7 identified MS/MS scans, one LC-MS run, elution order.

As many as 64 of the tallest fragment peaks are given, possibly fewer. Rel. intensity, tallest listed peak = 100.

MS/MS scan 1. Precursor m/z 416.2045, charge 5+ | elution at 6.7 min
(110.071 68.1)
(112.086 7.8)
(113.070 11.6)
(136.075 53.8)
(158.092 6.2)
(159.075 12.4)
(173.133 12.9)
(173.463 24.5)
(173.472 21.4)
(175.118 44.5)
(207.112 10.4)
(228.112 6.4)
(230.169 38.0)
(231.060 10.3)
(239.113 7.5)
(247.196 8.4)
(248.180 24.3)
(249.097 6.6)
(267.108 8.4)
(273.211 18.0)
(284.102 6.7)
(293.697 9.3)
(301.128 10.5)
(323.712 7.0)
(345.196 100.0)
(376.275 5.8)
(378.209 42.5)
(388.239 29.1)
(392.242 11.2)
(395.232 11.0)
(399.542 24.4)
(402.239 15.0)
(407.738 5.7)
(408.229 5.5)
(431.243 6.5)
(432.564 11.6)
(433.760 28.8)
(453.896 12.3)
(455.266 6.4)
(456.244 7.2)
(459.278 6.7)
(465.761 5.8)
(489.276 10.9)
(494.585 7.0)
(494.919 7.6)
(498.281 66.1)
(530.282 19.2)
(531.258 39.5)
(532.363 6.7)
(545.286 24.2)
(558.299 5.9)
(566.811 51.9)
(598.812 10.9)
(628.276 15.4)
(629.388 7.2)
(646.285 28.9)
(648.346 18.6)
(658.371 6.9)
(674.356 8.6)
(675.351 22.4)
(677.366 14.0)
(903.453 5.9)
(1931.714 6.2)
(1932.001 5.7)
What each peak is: immonium H at 110.071, immonium R-NH3 at 112.086, immonium Y at 136.075, y1-NH3+ at 158.092, y1+ at 175.118, intact tag at 230.169, DD internal at 231.060, HE-CO internal at 239.113, HE-H2O internal at 249.097, HE internal at 267.108, YH internal at 301.128, y3++ at 323.712, b1+ at 345.196, a2+ at 388.239, y4++ at 392.242, y7+++ at 399.542, y5-CH4SO++ at 433.760, y8+++ at 453.896, y5++ at 465.761, y6-CH4SO++ at 498.281, y6++ at 530.282, b3+ at 531.258, y7-CH4SO++ at 566.811, y7++ at 598.812, b4-H2O+ at 628.276, y3-NH3+ at 629.388, b4+ at 646.285
Putative IDs:
#1 [TMT6plex]-DADDAYHEM[Oxidation]HNK[TMT6plex]R via the M+1 peak [firm]
Molecular formula: C81[13C]8H136N24[15N]2O29S
Share of listed intensity explained: 62%
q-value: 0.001
Protein's organism: Chaetomium thermophilum
Order not shown by the fragments: A2-D3, N11-K12

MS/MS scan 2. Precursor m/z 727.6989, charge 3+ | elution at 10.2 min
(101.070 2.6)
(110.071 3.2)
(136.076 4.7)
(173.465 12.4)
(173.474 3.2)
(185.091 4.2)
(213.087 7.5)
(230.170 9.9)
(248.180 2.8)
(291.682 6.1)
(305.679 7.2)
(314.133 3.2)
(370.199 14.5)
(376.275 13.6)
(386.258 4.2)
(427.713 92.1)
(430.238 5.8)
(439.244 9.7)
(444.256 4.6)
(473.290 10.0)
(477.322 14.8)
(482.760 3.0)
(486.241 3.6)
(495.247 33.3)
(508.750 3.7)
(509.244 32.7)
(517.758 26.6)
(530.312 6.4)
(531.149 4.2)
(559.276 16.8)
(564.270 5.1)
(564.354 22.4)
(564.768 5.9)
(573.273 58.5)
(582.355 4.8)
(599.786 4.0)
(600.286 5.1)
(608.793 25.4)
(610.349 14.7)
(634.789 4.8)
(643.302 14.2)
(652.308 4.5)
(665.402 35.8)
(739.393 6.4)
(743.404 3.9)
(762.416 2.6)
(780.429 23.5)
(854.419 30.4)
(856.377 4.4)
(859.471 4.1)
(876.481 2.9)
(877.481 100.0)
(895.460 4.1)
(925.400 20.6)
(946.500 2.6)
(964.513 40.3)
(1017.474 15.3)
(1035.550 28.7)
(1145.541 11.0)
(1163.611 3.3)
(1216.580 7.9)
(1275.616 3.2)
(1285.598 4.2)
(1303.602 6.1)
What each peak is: immonium Q at 101.070, immonium H at 110.071, immonium Y at 136.076, SP internal at 185.091, PD internal at 213.087, intact tag at 230.170, b4++ at 305.679, PDT internal at 314.133, b5++ at 370.199, y1+ at 376.275, b2+ at 386.258, b6++ at 427.713, y6-H2O++ at 430.238, y6++ at 439.244, b3+ at 473.290, y2+ at 477.322, y7++ at 482.760, b7++ at 509.244, b8-H2O++ at 564.270, y3+ at 564.354, b8-H2O++ M+1 at 564.768, b8++ at 573.273, a4+ at 582.355, b9-H2O++ at 599.786, b9-H2O++ M+1 at 600.286, b9++ at 608.793, b4+ at 610.349, b10-H2O++ at 643.302, b10++ at 652.308, y4+ at 665.402, b5+ at 739.393, y5-H2O+ at 762.416, y5+ at 780.429, b6+ at 854.419, y6-H2O+ at 859.471, y6+ at 877.481, y7-H2O+ at 946.500, y7+ at 964.513, b7+ at 1017.474, y8+ at 1035.550, b8+ at 1145.541, y9+ at 1163.611, b9+ at 1216.580, a10+ at 1275.616, b10-H2O+ at 1285.598, b10+ at 1303.602
Putative IDs:
#1 [TMT6plex]-GVSHEDYQASPDTSTK[TMT6plex] via the M+1 peak [firm]
Molecular formula: C87[13C]8H148N22[15N]2O34
Share of listed intensity explained: 82%
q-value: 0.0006
Protein's organism: Chaetomium thermophilum
Order not shown by the fragments: G1-V2

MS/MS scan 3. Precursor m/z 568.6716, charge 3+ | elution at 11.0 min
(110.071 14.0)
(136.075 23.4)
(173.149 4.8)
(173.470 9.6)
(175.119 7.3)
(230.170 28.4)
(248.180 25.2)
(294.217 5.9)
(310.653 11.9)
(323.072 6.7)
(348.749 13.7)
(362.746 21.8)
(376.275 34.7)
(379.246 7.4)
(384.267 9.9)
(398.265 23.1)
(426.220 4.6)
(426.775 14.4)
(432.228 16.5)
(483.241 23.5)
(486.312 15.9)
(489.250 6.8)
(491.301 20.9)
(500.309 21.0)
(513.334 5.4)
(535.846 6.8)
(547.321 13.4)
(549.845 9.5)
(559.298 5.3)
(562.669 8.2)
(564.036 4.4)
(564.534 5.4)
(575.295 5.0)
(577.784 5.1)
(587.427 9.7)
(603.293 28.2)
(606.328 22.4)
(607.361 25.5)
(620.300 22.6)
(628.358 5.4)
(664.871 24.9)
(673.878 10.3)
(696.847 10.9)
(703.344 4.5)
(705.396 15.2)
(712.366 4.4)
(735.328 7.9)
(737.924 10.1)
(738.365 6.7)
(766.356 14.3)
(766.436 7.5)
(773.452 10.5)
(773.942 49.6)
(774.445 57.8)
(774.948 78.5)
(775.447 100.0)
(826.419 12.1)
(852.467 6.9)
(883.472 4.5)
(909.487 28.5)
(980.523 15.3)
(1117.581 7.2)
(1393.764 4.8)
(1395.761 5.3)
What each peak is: immonium H at 110.071, intact tag at 230.170, b1++ at 294.217, b2++ at 362.746, y1+ at 376.275, b3++ at 398.265, b4++ at 426.775, y2+ at 491.301, b5++ at 500.309, b6++ at 549.845, y8++ at 559.298, prec-H2O+++ at 562.669, b1+ at 587.427, y3+ at 606.328, b7++ at 607.361, b8++ at 664.871, y4+ at 705.396, y5+ at 852.467, y6+ at 909.487, y7+ at 980.523, y8+ at 1117.581
Putative IDs:
#1 [TMT6plex]-K[TMT6plex]HAGFVN[Deamidated]DK[TMT6plex] [firm]
Molecular formula: C69[13C]12H129N16[15N]3O20
Share of listed intensity explained: 35%
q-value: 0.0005
Protein's organism: Chaetomium thermophilum
Order not shown by the fragments: none

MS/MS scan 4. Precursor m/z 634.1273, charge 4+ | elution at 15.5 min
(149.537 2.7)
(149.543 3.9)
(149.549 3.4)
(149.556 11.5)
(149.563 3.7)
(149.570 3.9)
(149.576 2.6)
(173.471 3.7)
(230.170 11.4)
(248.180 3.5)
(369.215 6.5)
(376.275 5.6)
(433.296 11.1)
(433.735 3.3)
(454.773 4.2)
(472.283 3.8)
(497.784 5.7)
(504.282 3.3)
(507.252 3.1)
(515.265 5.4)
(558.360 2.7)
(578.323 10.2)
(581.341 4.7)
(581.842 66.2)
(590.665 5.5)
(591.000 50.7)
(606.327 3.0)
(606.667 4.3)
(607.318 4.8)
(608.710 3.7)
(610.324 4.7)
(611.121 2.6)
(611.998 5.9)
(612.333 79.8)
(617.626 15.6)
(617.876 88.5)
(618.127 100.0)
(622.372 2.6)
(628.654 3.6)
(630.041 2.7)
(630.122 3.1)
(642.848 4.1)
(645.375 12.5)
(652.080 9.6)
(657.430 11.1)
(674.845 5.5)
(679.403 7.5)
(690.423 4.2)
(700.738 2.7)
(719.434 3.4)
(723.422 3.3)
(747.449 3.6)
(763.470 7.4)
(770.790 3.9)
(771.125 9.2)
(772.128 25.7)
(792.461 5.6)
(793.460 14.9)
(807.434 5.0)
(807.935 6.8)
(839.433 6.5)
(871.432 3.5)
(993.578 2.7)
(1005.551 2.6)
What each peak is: intact tag at 230.170, y1+ at 376.275, y2+ at 433.296, b5++ at 504.282, b3-CH4SO+ at 515.265, y6++ at 558.360, b7++ at 610.324, prec-CH4SO++++ at 617.876, prec-CH4SO++++ M+1 at 618.127, b11+++ at 630.041, y4+ at 645.375, y12+++ at 652.080, y8++ at 657.430, y13+++ at 690.423, b13+++ at 700.738, y14+++ at 719.434, y10++ at 763.470
Putative IDs:
#1 [TMT6plex]-M[Oxidation]SDAK[TMT6plex]PDVVIK[TMT6plex]PDGK[TMT6plex] via the M+1 peak [good]
Molecular formula: C101[13C]16H198N22[15N]4O32S
Share of listed intensity explained: 39%
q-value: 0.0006
Protein's organism: Chaetomium thermophilum
Order not shown by the fragments: A4-K5, P6-D7, I10-K11, P12-D13

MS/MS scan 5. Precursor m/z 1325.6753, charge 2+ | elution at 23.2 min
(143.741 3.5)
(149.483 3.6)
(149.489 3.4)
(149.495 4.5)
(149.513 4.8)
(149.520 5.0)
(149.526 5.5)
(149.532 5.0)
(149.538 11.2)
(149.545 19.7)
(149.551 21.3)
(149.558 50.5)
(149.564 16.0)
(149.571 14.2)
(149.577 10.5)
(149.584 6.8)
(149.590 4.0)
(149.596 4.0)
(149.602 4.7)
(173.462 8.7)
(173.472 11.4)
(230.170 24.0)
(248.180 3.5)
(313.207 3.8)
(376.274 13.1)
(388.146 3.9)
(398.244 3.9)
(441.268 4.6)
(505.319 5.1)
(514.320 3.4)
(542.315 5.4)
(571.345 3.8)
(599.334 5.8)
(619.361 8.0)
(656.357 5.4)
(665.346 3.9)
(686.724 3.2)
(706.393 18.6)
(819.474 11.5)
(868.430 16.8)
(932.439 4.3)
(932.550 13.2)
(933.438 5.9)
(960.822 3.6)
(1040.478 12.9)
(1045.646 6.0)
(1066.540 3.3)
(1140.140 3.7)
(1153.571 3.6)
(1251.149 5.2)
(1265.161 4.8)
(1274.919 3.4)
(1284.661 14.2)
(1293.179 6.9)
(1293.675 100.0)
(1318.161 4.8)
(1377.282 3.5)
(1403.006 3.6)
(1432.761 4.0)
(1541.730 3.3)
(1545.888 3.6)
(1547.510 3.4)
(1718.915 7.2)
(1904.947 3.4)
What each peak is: intact tag at 230.170, y1+ at 376.274, b2-CH4SO+ at 441.268, y2+ at 505.319, b3-CH4SO+ at 542.315, b4-CH4SO+ at 599.334, y3+ at 619.361, b5-CH4SO+ at 656.357, y4+ at 706.393, y5+ at 819.474, b7-CH4SO+ at 868.430, b7+ at 932.439, y6+ at 932.550, b7+ M+1 at 933.438, b9-CH4SO+ at 1040.478, y7+ at 1045.646, b10-CH4SO+ at 1153.571, prec-CH4SO++ at 1293.179, prec-CH4SO++ M+1 at 1293.675, y11+ at 1432.761, y12+ at 1545.888
Putative IDs:
#1 [TMT6plex]-M[Oxidation]QTGGPDGDLGSNEILLSNEK[TMT6plex] via the M+1 peak [good]
Molecular formula: C105[13C]8H187N27[15N]2O41S
Share of listed intensity explained: 47%
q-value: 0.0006
Protein's organism: Chaetomium thermophilum
Order not shown by the fragments: M1-D7, G8-D9, G11-E14

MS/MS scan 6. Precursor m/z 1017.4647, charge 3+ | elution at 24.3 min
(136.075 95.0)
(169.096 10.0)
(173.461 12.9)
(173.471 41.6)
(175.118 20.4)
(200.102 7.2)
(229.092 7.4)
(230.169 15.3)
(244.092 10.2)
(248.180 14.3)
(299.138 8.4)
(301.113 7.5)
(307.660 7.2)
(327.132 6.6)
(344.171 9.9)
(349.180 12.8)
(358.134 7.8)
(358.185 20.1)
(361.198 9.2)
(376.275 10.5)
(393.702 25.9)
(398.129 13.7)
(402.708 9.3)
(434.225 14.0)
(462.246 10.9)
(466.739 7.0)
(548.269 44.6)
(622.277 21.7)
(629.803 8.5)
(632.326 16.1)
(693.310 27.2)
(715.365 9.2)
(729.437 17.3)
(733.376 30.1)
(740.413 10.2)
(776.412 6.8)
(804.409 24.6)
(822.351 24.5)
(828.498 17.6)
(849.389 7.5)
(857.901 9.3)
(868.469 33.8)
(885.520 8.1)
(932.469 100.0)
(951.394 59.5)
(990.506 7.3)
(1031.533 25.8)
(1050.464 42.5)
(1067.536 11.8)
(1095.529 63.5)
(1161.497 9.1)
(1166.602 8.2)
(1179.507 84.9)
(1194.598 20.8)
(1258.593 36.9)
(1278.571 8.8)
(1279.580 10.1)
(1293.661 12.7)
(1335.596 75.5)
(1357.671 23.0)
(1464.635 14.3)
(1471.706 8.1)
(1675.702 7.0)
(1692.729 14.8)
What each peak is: immonium Y at 136.075, y1+ at 175.118, AQ internal at 200.102, NN internal at 229.092, intact tag at 230.169, NE internal at 244.092, YY-CO internal at 299.138, NEG internal at 301.113, YY internal at 327.132, y2-NH3+ at 344.171, NNE internal at 358.134, y2+ at 361.198, b2+ at 434.225, y3+ at 462.246, y4+ at 622.277, b4+ at 632.326, y5+ at 693.310, b5-H2O+ at 715.365, b5+ at 733.376, b6-CH4SO+ at 740.413, a6+ at 776.412, b6+ at 804.409, y6+ at 822.351, b7-CH4SO+ at 868.469, b7+ at 932.469, y7+ at 951.394, b8-CH4SO+ at 1031.533, y8+ at 1050.464, a8+ at 1067.536, b8+ at 1095.529, y9-H2O+ at 1161.497, y9+ at 1179.507, b9-CH4SO+ at 1194.598, b9+ at 1258.593, y10+ at 1278.571, y10+ M+1 at 1279.580, b10-CH4SO+ at 1293.661, y11+ at 1335.596, b10+ at 1357.671, y12+ at 1464.635, b11+ at 1471.706, y14-NH3+ at 1675.702, y14+ at 1692.729
Putative IDs:
#1 [TMT6plex]-GM[Oxidation]PTTAQYYVNNEGVEVEEAC[Carbamidomethyl]TWR via the M+1 peak [firm]
Molecular formula: C128[13C]4H198N33[15N]O45S2
Share of listed intensity explained: 77%
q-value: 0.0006
Protein's organism: Chaetomium thermophilum
Order not shown by the fragments: G1-M2, P3-T4

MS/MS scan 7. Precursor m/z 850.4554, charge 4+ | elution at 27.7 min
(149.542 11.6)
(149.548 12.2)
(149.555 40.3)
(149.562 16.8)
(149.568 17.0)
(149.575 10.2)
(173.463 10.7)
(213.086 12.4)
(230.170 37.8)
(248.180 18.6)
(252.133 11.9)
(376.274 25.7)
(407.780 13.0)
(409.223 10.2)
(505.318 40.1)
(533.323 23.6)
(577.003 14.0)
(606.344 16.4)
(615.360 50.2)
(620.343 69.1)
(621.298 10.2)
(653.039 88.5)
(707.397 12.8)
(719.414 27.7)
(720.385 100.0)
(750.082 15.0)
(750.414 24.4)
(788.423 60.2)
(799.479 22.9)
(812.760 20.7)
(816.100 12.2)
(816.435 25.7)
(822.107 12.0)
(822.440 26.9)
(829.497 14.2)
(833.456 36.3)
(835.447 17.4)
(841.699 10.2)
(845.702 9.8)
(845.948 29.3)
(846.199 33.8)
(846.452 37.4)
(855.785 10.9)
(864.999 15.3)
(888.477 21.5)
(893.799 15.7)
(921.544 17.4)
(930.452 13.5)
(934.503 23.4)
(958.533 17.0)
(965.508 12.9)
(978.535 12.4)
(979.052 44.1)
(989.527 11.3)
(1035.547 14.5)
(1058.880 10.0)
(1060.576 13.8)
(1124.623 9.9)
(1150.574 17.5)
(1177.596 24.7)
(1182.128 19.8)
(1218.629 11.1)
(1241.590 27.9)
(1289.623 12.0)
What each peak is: intact tag at 230.170, y1+ at 376.274, y2+ at 505.318, y3+ at 620.343, y4+ at 719.414, y5-NH3+ at 816.435, y5+ at 833.456, y6+ at 934.503, b12++ at 978.535, y7+ at 1035.547, y8+ at 1150.574
Putative IDs:
#1 [TMT6plex]-ERK[TMT6plex]VAYLYDMIDYQDTTNVDEK[TMT6plex] via the M+2 peak [good]
Molecular formula: C142[13C]12H241N32[15N]3O48S
Share of listed intensity explained: 22%
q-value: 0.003
Protein's organism: Chaetomium thermophilum
Order not shown by the fragments: E1-D12, Y13-Q14

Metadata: Sample origin: Thermochaetoides thermophila. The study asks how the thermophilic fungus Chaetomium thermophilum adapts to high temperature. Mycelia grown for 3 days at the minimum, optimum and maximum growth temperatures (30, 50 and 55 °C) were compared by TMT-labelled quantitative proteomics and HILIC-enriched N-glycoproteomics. Digestion protease: trypsin. The spectra come from Q Exactive Plus, and fragmentation was by HCD.